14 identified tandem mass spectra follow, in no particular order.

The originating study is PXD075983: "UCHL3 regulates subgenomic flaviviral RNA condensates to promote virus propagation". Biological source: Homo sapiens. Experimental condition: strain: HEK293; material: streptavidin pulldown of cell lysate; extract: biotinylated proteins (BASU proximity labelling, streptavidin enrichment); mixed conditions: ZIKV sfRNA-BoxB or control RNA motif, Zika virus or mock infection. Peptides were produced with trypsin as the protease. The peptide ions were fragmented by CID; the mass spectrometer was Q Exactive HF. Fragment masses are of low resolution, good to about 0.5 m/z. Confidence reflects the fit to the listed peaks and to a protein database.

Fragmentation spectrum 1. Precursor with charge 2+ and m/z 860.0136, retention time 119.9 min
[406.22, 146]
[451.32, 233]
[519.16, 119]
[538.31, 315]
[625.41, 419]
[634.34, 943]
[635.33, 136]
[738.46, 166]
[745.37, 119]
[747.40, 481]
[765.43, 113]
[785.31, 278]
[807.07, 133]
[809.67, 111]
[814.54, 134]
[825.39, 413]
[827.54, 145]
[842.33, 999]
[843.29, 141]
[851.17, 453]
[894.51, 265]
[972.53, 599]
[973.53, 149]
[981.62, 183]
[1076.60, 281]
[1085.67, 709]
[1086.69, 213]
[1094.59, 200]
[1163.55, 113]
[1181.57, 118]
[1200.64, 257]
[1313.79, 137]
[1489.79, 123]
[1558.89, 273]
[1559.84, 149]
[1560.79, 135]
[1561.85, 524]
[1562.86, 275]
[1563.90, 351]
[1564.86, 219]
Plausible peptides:
- [+304.2071]-TIDIFSLSSK[+304.2071] (confidence 99%)
Ion assignments: b1+ 406.22, y1+ 451.32, y2+ 538.31, y3+ 625.41, b3+ 634.34, b3+ isotope 635.33, y4+ 738.46, b4+ 747.40, y5+ 825.39, precursor-H2O++ 851.17, b5+ 894.51, y6+ 972.53, y6+ isotope 973.53, b6+ 981.62, b7-H2O+ 1076.60, y7+ 1085.67, y7+ isotope 1086.69, b7+ 1094.59, b8-H2O+ 1163.55, b8+ 1181.57, y8+ 1200.64, y9+ 1313.79

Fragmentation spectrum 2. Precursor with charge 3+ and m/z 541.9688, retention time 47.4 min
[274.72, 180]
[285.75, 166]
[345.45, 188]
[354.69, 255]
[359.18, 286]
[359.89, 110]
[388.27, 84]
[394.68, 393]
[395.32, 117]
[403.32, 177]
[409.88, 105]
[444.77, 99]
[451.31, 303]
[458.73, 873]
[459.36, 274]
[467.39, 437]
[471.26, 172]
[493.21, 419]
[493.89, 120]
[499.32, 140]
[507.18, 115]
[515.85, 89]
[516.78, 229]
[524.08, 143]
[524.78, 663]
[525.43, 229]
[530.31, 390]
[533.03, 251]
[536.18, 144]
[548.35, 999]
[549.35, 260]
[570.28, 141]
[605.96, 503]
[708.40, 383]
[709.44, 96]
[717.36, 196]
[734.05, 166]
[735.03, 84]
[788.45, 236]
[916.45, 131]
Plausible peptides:
- [+304.2071]-GHAFAQC[+57.0215]PK[+304.2071] (confidence 99%)
Ion assignments: y2++ 274.72, b3++ 285.75, y3++ 354.69, b4++ 359.18, b5++ 394.68, y1+ 451.31, b6++ 458.73, a2+ 471.26, b2+ 499.32, y2-H2O+ 530.31, precursor-H2O+++ 536.18, y2+ 548.35, y2+ isotope 549.35, b3+ 570.28, y3+ 708.40, y3+ isotope 709.44, b4+ 717.36, b5+ 788.45, b6+ 916.45

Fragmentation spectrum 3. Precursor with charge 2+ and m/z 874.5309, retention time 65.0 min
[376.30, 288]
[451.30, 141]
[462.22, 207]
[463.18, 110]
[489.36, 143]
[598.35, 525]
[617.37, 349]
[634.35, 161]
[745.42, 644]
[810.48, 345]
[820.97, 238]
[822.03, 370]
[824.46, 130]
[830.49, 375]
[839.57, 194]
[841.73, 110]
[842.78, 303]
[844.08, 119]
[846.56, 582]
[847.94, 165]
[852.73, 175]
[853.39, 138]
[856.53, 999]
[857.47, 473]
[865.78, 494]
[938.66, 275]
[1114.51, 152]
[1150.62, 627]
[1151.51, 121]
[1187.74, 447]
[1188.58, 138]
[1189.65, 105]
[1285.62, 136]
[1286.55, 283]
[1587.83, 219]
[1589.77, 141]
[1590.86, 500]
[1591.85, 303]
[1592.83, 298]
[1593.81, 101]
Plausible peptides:
- [+304.2071]-SK[+304.2071]NPDFK[+304.2071] (confidence 90%)
Ion assignments: y1+ 451.30, y2+ 598.35, y4+ 810.48, b2+ 824.46, precursor-H2O++ 865.78, b3+ 938.66, b5+ 1150.62, b5+ isotope 1151.51

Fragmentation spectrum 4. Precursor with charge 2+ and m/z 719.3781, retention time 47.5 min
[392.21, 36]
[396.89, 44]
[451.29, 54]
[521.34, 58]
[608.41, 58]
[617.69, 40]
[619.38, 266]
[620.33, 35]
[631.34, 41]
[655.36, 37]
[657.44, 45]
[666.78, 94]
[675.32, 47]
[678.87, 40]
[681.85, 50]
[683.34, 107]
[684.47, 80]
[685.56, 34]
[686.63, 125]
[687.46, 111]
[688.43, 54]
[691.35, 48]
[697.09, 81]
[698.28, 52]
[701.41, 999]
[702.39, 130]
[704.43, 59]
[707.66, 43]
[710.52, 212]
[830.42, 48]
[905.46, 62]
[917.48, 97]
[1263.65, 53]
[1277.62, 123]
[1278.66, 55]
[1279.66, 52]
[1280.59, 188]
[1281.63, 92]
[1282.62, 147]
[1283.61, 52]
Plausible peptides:
- [+304.2071]-SESPSLTQER (confidence 90%)
Ion assignments: b1+ 392.21, b2+ 521.34, b3+ 608.41, precursor-H2O++ 710.52, y7+ 830.42, b6+ 905.46, y8+ 917.48, b9+ 1263.65

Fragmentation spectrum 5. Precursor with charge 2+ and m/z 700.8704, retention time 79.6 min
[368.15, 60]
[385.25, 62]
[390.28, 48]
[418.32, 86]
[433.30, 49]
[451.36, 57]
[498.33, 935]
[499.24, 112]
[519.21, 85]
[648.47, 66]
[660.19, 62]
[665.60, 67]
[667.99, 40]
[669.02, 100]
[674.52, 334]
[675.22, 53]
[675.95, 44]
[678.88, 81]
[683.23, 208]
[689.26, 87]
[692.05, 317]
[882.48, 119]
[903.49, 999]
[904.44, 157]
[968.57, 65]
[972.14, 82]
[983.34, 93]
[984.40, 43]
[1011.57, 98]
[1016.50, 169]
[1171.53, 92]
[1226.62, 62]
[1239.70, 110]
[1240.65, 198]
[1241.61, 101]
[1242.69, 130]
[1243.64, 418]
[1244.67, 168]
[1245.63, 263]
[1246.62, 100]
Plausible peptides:
- [+304.2071]-LSTFEETNR (confidence 90%)
Ion assignments: b1+ 418.32, y4+ 519.21, y5+ 648.47, precursor-H2O++ 692.05, b5+ 882.48, y8+ 983.34, y8+ isotope 984.40, b6+ 1011.57, b8+ 1226.62

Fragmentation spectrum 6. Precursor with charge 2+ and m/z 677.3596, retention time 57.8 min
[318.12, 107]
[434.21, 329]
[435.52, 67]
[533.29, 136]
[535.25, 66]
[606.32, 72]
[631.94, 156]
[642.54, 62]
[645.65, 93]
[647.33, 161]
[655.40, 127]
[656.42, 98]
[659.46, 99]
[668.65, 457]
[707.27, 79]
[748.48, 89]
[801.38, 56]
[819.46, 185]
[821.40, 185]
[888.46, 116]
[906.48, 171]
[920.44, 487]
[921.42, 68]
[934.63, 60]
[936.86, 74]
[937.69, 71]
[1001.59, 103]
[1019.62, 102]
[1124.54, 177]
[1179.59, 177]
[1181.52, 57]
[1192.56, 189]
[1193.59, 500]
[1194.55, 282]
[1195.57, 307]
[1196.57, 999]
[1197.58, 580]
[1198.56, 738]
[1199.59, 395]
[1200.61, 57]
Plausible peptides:
- [+304.2071]-EVNTASLC[+57.0215]R (confidence 99%)
Ion assignments: y2-NH3+ 318.12, b1+ 434.21, b2+ 533.29, y4+ 535.25, y5+ 606.32, b3+ 647.33, precursor-H2O++ 668.65, y6+ 707.27, b4+ 748.48, b5-H2O+ 801.38, b5+ 819.46, y7+ 821.40, b6-H2O+ 888.46, b6+ 906.48, y8+ 920.44, y8+ isotope 921.42, b7-H2O+ 1001.59, b7+ 1019.62, b8+ 1179.59

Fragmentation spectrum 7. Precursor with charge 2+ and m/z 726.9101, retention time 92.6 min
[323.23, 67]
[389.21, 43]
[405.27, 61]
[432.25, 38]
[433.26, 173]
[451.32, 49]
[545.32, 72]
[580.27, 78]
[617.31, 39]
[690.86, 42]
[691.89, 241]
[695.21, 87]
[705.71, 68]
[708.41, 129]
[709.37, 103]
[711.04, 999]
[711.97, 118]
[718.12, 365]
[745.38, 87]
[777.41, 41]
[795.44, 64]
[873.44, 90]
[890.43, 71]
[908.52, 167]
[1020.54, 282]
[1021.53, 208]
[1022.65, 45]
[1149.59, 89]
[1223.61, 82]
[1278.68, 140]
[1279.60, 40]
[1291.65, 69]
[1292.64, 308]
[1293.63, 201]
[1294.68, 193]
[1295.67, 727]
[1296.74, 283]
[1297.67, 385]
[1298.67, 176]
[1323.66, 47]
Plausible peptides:
- [+304.2071]-QFQSILQER (confidence 99%)
Ion assignments: a1+ 405.27, y3+ 432.25, b1+ 433.26, y4+ 545.32, b2+ 580.27, b3+ 708.41, precursor-H2O++ 718.12, y6+ 745.38, b4-H2O+ 777.41, b4+ 795.44, y7+ 873.44, b5-H2O+ 890.43, b5+ 908.52, y8+ 1020.54, b7+ 1149.59, b8+ 1278.68, b8+ isotope 1279.60

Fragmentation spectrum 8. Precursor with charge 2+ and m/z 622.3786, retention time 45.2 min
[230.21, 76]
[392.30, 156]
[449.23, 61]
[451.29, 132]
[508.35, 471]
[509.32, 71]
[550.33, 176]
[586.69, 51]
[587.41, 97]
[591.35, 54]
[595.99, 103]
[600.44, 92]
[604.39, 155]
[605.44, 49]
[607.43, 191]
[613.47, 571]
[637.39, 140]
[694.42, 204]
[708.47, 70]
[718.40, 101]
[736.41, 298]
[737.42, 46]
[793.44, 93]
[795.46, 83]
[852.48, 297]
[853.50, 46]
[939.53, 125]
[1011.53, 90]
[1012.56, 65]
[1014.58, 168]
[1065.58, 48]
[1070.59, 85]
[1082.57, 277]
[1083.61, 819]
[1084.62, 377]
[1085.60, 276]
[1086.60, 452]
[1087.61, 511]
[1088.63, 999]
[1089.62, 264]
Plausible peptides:
- [+304.2071]-SGTSVGK[+304.2071] (confidence 99%)
Ion assignments: b1+ 392.30, b2+ 449.23, y1+ 451.29, y2+ 508.35, y2+ isotope 509.32, b3+ 550.33, y3+ 607.43, precursor-H2O++ 613.47, b4+ 637.39, y4+ 694.42, a5+ 708.47, b5-H2O+ 718.40, b5+ 736.41, b5+ isotope 737.42, b6+ 793.44, y5+ 795.46, y6+ 852.48, y6+ isotope 853.50

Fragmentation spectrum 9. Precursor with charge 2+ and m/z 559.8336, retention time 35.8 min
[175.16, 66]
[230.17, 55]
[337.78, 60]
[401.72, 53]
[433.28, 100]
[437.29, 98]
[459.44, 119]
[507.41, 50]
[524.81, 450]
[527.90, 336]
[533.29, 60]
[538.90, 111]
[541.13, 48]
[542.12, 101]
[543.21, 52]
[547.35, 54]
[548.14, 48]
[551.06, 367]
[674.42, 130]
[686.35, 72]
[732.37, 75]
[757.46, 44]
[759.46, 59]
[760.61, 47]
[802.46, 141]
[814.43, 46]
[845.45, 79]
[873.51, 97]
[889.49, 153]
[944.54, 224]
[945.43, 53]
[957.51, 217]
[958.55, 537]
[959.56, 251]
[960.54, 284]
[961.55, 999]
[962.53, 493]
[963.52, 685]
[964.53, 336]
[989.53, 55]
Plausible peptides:
- [+304.2071]-GAQIQAAR (confidence 90%)
Ion assignments: y1+ 175.16, b2+ 433.28, a3+ 533.29, precursor-H2O++ 551.06, b4+ 674.42, y6+ 686.35, y7+ 757.46, b5+ 802.46, a6+ 845.45, b6+ 873.51, b7+ 944.54, b7+ isotope 945.43

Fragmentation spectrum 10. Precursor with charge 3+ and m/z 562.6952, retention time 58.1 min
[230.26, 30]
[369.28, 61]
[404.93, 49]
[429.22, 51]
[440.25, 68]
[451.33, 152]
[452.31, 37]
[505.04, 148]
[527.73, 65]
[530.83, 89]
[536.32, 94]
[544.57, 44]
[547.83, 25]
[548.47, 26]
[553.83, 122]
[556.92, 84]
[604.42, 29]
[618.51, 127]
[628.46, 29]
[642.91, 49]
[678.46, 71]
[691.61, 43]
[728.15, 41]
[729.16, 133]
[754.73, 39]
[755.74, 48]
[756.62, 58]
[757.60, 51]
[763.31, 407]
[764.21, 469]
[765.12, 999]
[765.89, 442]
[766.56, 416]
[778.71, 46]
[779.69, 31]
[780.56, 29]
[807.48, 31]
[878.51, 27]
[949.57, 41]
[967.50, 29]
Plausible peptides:
- [+304.2071]-K[+304.2071]AAENIK[+304.2071] (confidence 99%)
Ion assignments: b1++ 369.28, y1+ 451.33, y1+ isotope 452.31, b4++ 505.04, precursor-H2O+++ 556.92, b6++ 618.51, y3+ 678.46, y4+ 807.48, y5+ 878.51, y6+ 949.57

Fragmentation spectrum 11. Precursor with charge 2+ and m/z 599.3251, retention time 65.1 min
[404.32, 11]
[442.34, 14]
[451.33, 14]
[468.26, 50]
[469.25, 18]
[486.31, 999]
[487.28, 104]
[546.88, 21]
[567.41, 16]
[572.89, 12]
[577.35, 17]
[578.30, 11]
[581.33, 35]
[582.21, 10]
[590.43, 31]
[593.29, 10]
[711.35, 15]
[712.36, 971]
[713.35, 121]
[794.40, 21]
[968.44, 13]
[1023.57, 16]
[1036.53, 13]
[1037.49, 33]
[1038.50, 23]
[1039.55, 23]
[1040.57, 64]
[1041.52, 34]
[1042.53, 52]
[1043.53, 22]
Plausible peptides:
- [+304.2071]-YEDPTLR (confidence 85%)
Ion assignments: y4+ 486.31, y4+ isotope 487.28, precursor-H2O++ 590.43, b3+ 712.36, b3+ isotope 713.35, b6+ 1023.57

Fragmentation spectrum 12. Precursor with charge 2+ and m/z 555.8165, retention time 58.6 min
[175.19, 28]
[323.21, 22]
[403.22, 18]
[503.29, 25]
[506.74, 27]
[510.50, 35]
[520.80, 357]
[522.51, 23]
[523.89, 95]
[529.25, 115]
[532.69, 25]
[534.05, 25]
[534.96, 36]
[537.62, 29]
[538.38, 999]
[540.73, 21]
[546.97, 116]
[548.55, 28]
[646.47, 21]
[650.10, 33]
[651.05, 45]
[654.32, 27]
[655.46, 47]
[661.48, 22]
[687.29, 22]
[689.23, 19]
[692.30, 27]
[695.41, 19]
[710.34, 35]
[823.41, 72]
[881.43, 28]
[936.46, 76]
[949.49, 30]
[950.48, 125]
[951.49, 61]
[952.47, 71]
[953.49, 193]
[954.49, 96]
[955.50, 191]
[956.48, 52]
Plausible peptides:
- [+304.2071]-SC[+57.0215]ASLLR (confidence 90%)
Ion assignments: y1+ 175.19, precursor-H2O++ 546.97, b4-H2O+ 692.30, b4+ 710.34, b5+ 823.41, b6+ 936.46

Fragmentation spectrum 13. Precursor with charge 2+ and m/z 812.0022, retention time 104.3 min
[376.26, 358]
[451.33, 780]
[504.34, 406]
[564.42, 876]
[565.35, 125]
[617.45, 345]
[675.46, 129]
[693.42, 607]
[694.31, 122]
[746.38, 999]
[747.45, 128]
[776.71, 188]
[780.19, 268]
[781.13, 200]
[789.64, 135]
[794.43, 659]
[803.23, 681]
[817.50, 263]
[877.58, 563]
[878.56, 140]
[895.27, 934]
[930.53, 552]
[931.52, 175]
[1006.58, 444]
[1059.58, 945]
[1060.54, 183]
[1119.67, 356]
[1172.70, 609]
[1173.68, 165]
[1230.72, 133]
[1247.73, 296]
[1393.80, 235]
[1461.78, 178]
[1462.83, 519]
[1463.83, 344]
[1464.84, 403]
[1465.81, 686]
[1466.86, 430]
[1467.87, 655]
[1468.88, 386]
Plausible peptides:
- [+304.2071]-AQLEALELK[+304.2071] (confidence 99%)
Ion assignments: b1+ 376.26, y1+ 451.33, b2+ 504.34, y2+ 564.42, y2+ isotope 565.35, b3+ 617.45, y3-H2O+ 675.46, y3+ 693.42, y3+ isotope 694.31, b4+ 746.38, b4+ isotope 747.45, precursor-H2O++ 803.23, b5+ 817.50, y5+ 877.58, y5+ isotope 878.56, b6+ 930.53, b6+ isotope 931.52, y6+ 1006.58, b7+ 1059.58, b7+ isotope 1060.54, y7+ 1119.67, b8+ 1172.70, b8+ isotope 1173.68, y8-NH3+ 1230.72, y8+ 1247.73

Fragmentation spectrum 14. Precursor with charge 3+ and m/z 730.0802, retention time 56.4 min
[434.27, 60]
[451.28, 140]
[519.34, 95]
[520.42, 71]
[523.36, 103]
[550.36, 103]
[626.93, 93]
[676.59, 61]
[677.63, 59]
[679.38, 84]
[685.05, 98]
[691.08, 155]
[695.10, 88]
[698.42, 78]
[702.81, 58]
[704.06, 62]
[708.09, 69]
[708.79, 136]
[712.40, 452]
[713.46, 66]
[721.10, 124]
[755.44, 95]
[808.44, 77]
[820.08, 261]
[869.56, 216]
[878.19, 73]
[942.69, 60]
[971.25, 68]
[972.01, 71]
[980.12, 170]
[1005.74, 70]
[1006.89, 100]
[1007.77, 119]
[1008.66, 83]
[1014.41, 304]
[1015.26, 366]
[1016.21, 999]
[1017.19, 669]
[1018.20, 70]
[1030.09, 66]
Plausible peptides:
- [+304.2071]-EQEEK[+304.2071]QEEVK[+304.2071] (confidence 99%)
Ion assignments: y1+ 451.28, y2+ 550.36, b5++ 626.93, y3+ 679.38, y6++ 685.05, b6++ 691.08, b7++ 755.44, y4+ 808.44, b8++ 820.08, b9++ 869.56, y9++ 878.19